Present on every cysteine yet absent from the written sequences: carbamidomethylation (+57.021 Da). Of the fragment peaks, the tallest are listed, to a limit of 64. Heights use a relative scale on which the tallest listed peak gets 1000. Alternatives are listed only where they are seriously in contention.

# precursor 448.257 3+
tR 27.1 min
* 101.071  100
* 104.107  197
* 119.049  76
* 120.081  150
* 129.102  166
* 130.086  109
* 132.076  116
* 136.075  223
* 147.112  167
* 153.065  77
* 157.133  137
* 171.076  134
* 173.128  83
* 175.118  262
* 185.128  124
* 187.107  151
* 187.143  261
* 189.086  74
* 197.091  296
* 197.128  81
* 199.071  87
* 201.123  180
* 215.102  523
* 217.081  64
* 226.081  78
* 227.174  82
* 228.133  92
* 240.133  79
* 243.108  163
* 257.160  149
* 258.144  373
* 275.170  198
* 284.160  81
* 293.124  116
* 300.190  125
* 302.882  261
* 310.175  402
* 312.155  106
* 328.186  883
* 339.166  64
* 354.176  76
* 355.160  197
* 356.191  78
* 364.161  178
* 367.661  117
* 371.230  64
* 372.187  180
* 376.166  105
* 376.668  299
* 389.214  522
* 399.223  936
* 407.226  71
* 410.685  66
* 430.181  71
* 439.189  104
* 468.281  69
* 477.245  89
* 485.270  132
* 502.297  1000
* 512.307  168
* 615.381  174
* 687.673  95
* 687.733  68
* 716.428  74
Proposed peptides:
1. [+42.0106]-TAIAIDTILNQK | 0.90
Formula: C59H103N15O20
Explained intensity: 65%
Backbone bonds with an ion: 10 of 11
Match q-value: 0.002
From protein: ATP synthase subunit alpha (Q3U452)
Residues the ladder does not order: T1-A2
Peak annotations: y1 (147.112); y2 (275.170); y3 (389.214); y4 (502.297); y5 (615.381); y6 (716.428); b2 (215.102); b3 (328.186); b4 (399.223); b5 (512.307); y1-H2O (129.102); y1-NH3 (130.086); y2-H2O (257.160); y2-NH3 (258.144); y3-NH3 (372.187); y4-NH3 (485.270); y7-H2O++ (407.226); b2-H2O (197.091); b3-H2O (310.175); a2 (187.107); a3 (300.190); a4 (371.230); internal-AI-CO (157.133); internal-AI (185.128); internal-DT-CO (189.086); internal-DT-H2O (199.071); internal-DT (217.081); internal-IL (227.174); internal-LN (228.133); internal-NQ (243.108); internal-LNQ (356.191); imm. Q (101.071)

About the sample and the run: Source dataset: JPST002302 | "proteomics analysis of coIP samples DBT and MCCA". Sample source (organism): Mus musculus. Conditions of this sample: treatment: anti-MCCA antibody pull-down. The digesting enzyme was trypsin. MS instrument: Q Exactive | fragmentation: HCD.